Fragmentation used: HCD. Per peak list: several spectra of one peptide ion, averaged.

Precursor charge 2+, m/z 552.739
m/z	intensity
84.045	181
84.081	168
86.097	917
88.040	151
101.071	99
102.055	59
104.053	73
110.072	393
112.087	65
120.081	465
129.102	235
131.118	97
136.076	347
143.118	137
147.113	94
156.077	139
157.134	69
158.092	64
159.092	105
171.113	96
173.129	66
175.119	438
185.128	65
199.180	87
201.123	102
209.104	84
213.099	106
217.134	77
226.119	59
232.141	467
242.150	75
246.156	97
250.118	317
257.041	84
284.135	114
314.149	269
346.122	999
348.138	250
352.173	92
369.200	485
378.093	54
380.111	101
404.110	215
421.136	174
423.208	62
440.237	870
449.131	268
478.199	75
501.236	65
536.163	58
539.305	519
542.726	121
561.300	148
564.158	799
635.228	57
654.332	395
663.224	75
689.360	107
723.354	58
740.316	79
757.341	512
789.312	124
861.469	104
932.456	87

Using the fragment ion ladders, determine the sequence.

Neutral mass 1103.463 Da (precursor m/z 552.739, 2+).

Reading from the C-terminal end, the y series starts at water plus a proton (19.018):
y1 175.119: +156.101 = R
y2 232.141: +57.022 = G
y3 369.200: +137.059 = H
y4 440.237: +71.037 = A
y5 539.305: +99.068 = V
y6 654.332: +115.027 = D
y7 757.341: +103.009 = C
Delta mass, final y ion to intact peptide (MH+): 347.13 = an unread stretch

These steps get as far as [gap 347.13]CDVAHGR, leaving the gaps open.

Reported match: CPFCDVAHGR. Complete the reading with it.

The gap of 347.13 is CPF, calculated 347.130.
Peptide mass: 1103.464 Da (calculated).

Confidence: 99%
Assigned peaks: 88.040 (imm(D)), 110.072 (imm(H)), 112.087 (imm(R-NH3)), 120.081 (imm(F)), 158.092 (y1-NH3), 175.119 (y1), 232.141 (y2), 348.138 (b3), 352.173 (y3-NH3), 369.200 (y3), 423.208 (y4-NH3), 440.237 (y4), 501.236 (y9²⁺), 539.305 (y5), 654.332 (y6), 740.316 (y7-NH3), 757.341 (y7)